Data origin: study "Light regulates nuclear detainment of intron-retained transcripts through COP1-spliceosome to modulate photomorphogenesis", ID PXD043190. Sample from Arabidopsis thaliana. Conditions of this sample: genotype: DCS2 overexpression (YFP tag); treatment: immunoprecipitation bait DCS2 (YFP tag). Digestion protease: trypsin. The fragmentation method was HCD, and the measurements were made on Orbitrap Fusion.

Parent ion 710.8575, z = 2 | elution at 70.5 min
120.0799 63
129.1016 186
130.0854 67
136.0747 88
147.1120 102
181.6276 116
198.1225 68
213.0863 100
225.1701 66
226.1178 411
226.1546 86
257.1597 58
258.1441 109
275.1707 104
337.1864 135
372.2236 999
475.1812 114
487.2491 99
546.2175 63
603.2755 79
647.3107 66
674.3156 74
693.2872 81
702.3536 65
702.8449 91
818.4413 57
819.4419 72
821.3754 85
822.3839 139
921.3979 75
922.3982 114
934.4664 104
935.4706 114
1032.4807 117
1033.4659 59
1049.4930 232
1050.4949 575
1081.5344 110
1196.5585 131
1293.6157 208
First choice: KPDFDAFIDPQK
Match confidence: very strong
Could also be: -
Modifications: none; Formula: C66H97N15O20; Calculated mass: 1419.7034 Da; Precursor mass error: -2.1 ppm; Explained intensity: 61%; Bonds covered: 8 of 11; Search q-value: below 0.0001; From protein: Phosphoribulokinase, chloroplastic (At1g32060, P25697); Location: 224-235; Organism: Arabidopsis thaliana; Neutral mass: 1419.700 Da; Residues whose order the peaks leave open: K1-P2, D3-D5
Annotated peaks:
ion	m/z
y3	372.2236
PQ internal	226.1178
b9	1049.4930
y1-18	129.1016
PDFD internal	475.1812
b8 13C	935.4706
y2-17	258.1441
b8	934.4664
y2	275.1707
y1	147.1120
PD internal	213.0863
y4	487.2491
b2	226.1546
b7	821.3754
PDFDAF internal	693.2872
b5	603.2755
b6	674.3156
PQ-28 internal	198.1225
y1-17	130.0854
PDFDA internal	546.2175
immonium F	120.0799
y2-18	257.1597
y7	818.4413